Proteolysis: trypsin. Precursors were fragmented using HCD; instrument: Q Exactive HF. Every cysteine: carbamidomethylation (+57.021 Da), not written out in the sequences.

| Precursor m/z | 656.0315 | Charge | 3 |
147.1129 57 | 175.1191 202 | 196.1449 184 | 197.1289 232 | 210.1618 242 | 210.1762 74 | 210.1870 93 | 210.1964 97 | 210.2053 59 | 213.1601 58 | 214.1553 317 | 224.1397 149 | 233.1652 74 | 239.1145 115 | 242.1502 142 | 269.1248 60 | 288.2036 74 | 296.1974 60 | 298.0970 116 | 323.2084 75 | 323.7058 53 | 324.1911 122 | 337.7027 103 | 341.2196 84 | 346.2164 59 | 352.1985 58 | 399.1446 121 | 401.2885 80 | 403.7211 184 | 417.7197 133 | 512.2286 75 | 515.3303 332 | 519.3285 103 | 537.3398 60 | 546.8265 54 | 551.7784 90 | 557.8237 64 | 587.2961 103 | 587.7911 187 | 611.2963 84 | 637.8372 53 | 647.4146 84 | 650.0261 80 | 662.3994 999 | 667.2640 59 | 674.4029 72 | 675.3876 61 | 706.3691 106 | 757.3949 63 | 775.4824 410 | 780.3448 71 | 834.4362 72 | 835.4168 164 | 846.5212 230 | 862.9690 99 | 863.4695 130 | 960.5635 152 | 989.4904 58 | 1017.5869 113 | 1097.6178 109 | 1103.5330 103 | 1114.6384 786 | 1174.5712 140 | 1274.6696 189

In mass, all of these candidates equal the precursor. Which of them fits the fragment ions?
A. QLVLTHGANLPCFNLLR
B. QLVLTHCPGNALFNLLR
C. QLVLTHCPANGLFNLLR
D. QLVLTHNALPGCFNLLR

Chosen: B (QLVLTHCPGNALFNLLR). Compare the matched b and y ions: 11 for A, 17 for B, 15 for C and 11 for D.

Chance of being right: 99%
Marked peaks:
mz,ion
175.1191,y1
213.1601,int LV
214.1553,a2
224.1397,b2-H2O
239.1145,int TH
242.1502,b2
269.1248,int PGN
288.2036,y2
298.0970,int HC
323.2084,b3-H2O
324.1911,b3-NH3
337.7027,b6-H2O++
341.2196,b3
352.1985,int LTH
399.1446,int THC
401.2885,y3
417.7197,b7-H2O++
512.2286,int LTHC
515.3303,y4
537.3398,b5-H2O
551.7784,b10-H2O++
557.8237,y10++
587.2961,b11-H2O++
587.7911,b11-NH3++
637.8372,y11++
650.0261,p-H2O+++
662.3994,y5
674.4029,b6-H2O
675.3876,b6-NH3
706.3691,y12++
775.4824,y6
834.4362,b7-H2O
835.4168,b7-NH3
846.5212,y7
862.9690,y15++
863.4695,y15++ 13C
960.5635,y8
989.4904,b9-NH3
1017.5869,y9
1097.6178,y10-NH3
1103.5330,b10-NH3
1114.6384,y10
1174.5712,b11-NH3
1274.6696,y11